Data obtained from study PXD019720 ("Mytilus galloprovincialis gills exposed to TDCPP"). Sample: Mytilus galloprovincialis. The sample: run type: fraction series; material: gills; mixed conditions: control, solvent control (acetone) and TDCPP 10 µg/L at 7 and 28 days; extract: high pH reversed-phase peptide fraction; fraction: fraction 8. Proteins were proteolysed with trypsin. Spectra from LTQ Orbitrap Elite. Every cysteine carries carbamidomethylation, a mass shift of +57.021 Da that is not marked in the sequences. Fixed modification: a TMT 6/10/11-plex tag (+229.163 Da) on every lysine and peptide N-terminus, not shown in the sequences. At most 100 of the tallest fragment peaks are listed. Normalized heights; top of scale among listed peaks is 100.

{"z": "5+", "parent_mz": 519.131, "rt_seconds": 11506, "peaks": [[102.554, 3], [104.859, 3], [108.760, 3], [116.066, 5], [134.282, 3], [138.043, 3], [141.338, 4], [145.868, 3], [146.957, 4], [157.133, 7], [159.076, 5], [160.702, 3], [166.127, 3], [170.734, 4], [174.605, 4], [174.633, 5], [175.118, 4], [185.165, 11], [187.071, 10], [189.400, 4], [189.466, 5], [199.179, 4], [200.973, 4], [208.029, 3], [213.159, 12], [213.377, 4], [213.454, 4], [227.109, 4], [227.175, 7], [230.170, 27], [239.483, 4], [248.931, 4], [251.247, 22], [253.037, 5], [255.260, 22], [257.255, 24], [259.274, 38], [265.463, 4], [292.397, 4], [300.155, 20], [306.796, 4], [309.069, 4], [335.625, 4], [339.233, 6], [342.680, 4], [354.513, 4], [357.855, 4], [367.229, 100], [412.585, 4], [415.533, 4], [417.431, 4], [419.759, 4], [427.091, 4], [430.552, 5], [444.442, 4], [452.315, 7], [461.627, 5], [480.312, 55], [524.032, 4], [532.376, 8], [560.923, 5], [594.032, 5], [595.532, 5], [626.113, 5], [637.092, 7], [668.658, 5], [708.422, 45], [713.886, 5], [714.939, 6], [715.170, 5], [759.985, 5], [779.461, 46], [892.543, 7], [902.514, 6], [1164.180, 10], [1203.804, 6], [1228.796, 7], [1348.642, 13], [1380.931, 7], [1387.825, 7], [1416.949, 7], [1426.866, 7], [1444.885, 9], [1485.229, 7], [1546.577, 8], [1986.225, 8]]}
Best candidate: HLLDALVLLINKEEKR
P(correct): 0.99
Runners-up: -
Modifications: only the fixed ones; Formula: C110[13C]12H210N27[15N]3O30; Calculated monoisotopic mass: 2590.6143 Da; Cleavages seen: 7 of 15; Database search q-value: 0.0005; Observed mass: 2590.619 Da; Order taken from the database: L3-D4, V7-E14
Matched peaks: 367.23 is b1, 480.31 is b2, 779.46 is b5, 708.42 is b4, 230.17 is whole tag, 300.16 is internal-LDA, 532.38 is y2, 452.32 is a2, 892.54 is b6, 339.23 is a1, 175.12 is y1